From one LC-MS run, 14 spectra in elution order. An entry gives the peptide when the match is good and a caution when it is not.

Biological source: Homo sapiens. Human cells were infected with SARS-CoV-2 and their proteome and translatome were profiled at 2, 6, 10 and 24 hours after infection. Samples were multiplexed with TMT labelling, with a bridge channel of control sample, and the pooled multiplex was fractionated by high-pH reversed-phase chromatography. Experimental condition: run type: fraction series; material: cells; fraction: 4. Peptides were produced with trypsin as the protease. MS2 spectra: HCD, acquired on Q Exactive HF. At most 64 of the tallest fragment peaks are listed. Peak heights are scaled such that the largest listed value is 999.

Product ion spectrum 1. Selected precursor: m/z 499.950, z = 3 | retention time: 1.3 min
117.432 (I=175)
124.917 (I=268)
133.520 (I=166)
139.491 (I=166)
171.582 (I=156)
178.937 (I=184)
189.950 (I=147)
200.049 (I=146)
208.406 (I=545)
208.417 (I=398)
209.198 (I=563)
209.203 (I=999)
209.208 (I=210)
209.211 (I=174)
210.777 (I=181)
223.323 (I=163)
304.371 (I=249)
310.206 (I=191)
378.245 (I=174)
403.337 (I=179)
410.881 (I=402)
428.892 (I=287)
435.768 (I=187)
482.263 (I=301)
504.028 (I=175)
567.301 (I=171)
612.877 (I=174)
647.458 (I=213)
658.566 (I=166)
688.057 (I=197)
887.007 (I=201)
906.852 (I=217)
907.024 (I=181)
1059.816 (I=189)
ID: no peptide assigned

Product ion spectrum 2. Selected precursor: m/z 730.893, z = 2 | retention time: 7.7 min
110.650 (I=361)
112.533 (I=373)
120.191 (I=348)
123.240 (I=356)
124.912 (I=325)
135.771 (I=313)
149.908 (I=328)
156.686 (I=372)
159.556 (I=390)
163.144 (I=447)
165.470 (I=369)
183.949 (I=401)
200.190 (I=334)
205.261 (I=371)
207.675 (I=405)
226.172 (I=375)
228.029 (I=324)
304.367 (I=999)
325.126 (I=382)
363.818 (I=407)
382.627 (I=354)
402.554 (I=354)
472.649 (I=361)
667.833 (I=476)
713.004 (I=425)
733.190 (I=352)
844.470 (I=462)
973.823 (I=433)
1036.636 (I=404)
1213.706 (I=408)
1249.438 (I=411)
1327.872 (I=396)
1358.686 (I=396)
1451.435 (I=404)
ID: no confident match

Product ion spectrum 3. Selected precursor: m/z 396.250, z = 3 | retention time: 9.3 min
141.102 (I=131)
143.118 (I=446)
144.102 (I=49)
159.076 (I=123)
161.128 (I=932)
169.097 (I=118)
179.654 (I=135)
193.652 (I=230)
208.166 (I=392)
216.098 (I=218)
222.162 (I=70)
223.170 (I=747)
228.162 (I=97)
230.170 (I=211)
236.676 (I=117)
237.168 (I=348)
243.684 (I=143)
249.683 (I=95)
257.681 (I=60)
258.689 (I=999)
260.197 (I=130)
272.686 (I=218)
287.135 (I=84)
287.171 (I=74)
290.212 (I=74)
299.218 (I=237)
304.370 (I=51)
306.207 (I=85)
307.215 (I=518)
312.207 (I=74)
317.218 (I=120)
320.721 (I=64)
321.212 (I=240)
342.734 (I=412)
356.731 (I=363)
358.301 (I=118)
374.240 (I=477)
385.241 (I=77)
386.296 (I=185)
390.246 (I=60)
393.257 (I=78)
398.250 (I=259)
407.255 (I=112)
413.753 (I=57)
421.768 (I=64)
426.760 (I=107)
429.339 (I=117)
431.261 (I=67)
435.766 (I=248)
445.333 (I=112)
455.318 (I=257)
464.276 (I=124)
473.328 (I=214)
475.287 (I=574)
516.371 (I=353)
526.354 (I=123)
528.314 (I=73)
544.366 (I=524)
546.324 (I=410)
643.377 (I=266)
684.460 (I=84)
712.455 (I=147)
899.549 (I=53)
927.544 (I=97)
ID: unidentified

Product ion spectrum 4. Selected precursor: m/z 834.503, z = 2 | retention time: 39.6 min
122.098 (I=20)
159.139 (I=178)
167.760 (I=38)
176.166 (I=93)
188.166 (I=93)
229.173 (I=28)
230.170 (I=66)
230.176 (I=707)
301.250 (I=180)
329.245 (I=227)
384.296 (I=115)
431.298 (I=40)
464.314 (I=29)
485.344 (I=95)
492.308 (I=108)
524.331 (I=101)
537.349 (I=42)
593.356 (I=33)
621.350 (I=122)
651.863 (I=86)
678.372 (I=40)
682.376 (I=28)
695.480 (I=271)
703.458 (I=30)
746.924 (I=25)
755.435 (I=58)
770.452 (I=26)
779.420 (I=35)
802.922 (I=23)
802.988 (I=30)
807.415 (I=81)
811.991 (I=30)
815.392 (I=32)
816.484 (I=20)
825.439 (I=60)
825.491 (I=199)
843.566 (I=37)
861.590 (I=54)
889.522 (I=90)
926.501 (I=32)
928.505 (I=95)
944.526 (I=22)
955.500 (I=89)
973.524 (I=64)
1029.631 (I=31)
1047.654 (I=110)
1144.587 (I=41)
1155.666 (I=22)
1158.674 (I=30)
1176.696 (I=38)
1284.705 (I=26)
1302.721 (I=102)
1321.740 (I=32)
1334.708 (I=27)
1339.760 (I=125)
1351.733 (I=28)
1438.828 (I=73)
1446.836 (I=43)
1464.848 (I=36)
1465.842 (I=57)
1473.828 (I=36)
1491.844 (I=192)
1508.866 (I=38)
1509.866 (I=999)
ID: no confident match

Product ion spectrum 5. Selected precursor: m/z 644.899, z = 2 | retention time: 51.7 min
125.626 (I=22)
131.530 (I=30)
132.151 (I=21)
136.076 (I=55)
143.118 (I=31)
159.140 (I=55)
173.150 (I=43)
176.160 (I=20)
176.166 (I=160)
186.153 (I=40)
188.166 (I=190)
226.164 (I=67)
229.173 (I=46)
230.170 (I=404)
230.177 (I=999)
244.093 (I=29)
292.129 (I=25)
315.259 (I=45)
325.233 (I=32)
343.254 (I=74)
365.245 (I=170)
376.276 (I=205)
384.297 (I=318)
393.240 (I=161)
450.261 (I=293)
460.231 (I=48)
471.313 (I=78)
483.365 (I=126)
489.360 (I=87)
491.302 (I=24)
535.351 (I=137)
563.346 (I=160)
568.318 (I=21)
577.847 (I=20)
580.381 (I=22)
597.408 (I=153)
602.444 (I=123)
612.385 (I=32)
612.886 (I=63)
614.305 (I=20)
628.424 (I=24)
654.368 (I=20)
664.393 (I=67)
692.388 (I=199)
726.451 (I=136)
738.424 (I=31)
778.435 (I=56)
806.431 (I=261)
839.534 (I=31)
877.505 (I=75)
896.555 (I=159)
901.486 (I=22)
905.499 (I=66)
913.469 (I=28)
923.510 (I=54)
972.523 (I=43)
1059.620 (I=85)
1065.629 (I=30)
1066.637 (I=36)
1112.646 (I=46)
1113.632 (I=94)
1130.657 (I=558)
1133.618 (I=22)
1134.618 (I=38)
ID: no confident match

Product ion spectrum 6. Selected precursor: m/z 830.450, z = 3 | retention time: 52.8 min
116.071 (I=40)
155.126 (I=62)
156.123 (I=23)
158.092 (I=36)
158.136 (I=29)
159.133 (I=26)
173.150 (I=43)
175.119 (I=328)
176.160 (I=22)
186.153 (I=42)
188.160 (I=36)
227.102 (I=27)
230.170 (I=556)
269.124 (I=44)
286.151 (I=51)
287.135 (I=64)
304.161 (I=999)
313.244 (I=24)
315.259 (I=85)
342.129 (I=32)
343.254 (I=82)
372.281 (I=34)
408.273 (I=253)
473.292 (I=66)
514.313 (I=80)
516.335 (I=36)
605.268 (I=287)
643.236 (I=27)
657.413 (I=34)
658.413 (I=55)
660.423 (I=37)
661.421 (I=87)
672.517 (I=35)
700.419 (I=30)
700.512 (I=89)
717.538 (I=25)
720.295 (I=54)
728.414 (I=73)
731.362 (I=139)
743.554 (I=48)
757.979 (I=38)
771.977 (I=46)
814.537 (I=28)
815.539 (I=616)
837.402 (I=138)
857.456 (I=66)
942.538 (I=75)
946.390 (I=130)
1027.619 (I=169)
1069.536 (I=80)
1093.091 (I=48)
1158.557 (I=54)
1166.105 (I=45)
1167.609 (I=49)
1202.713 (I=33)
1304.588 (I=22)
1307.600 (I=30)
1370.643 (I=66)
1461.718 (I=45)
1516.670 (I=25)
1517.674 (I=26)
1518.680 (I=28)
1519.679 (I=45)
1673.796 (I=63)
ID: unknown

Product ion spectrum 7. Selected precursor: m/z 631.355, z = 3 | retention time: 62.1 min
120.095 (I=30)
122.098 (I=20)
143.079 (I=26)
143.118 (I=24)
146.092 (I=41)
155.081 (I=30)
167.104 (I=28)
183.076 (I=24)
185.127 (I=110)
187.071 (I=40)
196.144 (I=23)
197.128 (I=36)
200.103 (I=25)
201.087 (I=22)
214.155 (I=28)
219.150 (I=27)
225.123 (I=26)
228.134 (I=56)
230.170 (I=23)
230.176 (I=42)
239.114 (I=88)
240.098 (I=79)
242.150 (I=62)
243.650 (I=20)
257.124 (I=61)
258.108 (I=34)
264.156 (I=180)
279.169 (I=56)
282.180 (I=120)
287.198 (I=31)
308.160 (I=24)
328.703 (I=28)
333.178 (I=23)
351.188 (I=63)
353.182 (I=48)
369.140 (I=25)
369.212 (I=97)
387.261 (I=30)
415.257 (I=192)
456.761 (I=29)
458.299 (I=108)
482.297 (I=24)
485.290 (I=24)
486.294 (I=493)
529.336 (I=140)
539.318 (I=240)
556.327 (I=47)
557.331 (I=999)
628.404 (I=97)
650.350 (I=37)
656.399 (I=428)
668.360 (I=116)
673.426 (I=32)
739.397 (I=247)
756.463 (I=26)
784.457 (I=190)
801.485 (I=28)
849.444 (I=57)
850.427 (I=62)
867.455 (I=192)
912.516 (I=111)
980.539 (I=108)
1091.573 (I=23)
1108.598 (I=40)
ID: unknown

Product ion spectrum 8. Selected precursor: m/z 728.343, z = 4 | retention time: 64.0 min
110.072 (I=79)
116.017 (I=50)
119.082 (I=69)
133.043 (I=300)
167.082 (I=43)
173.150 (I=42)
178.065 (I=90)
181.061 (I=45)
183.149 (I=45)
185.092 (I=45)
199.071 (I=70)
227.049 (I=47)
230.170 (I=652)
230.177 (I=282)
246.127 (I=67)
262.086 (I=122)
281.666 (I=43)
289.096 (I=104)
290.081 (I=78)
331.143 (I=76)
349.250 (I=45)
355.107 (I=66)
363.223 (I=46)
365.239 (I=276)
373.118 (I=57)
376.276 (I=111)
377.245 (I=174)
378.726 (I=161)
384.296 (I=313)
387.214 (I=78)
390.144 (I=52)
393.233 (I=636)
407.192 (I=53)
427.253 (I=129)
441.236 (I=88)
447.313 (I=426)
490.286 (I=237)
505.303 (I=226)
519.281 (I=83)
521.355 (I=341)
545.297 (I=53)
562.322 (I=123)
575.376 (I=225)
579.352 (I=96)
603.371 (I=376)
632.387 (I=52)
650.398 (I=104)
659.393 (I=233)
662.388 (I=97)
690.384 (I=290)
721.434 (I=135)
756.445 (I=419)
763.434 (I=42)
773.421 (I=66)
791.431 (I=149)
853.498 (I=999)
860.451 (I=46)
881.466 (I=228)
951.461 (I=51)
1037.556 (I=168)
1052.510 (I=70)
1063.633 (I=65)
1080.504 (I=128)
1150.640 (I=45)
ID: no reliable match
Some peaks fit a peptide that may have been co-isolated: [TMT6plex]-YPIPPPDAK[TMT6plex], 2+, precursor 728.44. Ions: 376.276 -> y1 | 447.313 -> y2 | 490.286 -> b2 | 603.371 -> b3 | 659.393 -> y4 | 756.445 -> y5 | 853.498 -> y6 | 1063.633 -> y8

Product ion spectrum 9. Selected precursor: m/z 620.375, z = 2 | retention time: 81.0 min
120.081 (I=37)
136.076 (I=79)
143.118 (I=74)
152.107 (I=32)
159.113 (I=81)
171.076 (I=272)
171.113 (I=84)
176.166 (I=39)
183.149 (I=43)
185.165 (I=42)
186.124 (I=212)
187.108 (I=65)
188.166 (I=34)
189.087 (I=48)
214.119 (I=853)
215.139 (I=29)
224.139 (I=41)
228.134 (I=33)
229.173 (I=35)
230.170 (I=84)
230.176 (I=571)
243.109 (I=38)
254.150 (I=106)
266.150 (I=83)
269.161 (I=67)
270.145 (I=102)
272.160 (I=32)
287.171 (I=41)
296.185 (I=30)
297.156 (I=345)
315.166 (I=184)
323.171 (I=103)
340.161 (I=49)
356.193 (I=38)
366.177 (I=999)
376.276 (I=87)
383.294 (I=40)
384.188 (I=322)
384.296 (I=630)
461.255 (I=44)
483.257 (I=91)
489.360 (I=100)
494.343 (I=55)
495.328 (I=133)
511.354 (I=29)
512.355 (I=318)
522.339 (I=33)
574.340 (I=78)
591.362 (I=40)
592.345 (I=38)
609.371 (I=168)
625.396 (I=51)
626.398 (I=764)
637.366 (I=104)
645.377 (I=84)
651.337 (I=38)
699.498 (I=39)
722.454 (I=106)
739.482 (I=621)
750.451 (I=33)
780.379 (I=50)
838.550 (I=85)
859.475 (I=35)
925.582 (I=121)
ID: no peptide assigned
Some peaks fit a peptide that may have been co-isolated: [TMT6plex]-SGSLAVDNADPILK[TMT6plex], 3+, precursor 620.03. Ions: 376.276 -> y1 | 461.255 -> b3 | 489.360 -> y2 | 574.340 -> b4 | 645.377 -> b5 | 699.498 -> y4 | 859.475 -> b7

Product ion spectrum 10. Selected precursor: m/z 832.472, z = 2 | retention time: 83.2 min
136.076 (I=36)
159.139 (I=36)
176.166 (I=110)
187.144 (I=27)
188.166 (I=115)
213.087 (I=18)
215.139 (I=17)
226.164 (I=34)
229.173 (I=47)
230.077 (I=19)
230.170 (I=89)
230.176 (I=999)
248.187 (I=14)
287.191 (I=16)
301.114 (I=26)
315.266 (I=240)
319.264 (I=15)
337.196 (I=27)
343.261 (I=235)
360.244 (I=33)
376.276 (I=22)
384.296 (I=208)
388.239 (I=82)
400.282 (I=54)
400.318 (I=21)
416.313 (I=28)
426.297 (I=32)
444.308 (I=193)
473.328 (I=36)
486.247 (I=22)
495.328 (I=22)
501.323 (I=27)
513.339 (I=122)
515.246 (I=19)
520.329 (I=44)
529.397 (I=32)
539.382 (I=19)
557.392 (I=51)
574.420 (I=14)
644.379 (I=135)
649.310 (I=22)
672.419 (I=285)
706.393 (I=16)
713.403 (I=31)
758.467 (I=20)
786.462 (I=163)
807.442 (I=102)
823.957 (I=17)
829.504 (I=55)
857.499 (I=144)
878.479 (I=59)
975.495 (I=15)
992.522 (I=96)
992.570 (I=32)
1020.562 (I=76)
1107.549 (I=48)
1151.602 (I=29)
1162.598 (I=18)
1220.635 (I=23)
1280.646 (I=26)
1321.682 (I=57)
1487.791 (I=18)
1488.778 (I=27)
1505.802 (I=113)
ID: unidentified

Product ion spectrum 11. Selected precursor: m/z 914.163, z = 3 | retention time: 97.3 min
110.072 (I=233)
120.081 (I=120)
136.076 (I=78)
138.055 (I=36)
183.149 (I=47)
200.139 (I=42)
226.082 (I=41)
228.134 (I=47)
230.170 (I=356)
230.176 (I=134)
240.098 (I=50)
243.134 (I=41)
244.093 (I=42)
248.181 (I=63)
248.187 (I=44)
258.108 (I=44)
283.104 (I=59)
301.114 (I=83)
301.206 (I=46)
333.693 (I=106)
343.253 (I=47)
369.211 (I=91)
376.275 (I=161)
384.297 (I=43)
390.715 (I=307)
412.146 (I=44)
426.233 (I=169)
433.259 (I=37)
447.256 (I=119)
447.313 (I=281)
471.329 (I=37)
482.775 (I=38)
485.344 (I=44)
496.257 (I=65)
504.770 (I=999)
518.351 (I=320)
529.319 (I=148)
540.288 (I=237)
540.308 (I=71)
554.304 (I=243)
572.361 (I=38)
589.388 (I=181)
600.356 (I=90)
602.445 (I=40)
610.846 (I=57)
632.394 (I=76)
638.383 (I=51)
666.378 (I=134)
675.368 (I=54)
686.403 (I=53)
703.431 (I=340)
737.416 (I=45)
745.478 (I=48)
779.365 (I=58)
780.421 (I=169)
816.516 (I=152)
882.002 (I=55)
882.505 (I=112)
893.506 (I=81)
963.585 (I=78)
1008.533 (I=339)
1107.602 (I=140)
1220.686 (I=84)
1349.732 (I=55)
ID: not identified

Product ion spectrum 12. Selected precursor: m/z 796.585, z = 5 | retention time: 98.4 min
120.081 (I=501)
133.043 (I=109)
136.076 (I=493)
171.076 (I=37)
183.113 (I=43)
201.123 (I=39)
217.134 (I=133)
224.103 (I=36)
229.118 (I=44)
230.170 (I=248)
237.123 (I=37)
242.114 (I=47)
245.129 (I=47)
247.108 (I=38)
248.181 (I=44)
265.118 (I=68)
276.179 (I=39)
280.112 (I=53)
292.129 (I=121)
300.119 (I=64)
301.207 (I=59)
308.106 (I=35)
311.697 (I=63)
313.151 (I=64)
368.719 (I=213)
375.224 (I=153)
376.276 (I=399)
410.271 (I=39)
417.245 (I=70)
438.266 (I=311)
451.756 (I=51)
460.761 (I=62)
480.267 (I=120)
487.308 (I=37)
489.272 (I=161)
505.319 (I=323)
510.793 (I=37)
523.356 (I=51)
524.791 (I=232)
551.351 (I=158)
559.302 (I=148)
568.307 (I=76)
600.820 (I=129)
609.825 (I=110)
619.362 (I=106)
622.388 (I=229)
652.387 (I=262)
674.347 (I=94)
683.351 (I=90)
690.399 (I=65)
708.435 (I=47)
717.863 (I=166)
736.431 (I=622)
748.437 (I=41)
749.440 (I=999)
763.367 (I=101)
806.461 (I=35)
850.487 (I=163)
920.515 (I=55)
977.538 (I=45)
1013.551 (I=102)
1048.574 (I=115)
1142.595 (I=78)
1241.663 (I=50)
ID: no peptide assigned

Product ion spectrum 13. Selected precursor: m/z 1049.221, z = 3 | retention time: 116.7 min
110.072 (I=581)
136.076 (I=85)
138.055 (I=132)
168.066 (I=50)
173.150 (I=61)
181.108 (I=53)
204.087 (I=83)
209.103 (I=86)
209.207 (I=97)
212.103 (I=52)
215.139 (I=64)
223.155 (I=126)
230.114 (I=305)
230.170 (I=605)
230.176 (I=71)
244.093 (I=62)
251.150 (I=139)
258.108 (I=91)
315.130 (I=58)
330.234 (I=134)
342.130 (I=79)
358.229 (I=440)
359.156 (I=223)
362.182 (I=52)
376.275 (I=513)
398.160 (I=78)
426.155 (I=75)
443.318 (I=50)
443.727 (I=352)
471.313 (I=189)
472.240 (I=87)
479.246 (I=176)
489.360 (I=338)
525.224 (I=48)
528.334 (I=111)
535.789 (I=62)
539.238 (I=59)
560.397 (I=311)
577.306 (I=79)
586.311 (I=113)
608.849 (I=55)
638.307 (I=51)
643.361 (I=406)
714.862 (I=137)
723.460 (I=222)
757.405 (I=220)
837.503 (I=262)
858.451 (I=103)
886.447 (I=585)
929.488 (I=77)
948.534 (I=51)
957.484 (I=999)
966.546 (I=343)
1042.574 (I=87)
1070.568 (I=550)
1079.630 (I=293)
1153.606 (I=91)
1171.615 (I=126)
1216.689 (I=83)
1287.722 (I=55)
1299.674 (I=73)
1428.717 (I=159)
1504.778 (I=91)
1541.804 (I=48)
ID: no reliable match

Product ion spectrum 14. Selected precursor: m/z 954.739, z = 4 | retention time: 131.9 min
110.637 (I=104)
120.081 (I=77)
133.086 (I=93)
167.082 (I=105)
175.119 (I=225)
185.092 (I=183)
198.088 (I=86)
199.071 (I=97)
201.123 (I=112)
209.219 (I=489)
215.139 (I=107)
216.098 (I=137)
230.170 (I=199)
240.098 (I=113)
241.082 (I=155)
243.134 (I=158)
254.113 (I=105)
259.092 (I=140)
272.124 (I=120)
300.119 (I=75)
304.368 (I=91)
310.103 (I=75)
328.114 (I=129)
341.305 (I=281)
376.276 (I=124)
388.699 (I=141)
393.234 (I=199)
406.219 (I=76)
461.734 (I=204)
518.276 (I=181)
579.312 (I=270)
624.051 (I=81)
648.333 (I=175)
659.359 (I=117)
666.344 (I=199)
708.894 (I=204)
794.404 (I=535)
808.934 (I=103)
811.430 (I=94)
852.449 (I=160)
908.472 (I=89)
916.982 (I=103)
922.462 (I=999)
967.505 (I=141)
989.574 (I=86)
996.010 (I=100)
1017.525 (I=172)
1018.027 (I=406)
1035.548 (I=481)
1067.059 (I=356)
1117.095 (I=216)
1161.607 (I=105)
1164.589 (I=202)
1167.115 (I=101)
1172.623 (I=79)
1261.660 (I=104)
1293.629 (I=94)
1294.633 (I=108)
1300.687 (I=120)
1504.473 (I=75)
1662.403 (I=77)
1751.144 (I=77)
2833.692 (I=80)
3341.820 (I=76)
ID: none found
Some peaks fit a peptide that may have been co-isolated: [TMT6plex]-YWSQQIEESTTVVTTQSAEVGAAETTLTELRR, 4+, precursor 954.24. Ions: 175.119 -> y1 | 579.312 -> b2 | 666.344 -> b3 | 794.404 -> b4 | 922.462 -> b5 | 989.574 -> y8 | 1035.548 -> b6 | 1164.589 -> b7 | 1293.629 -> b8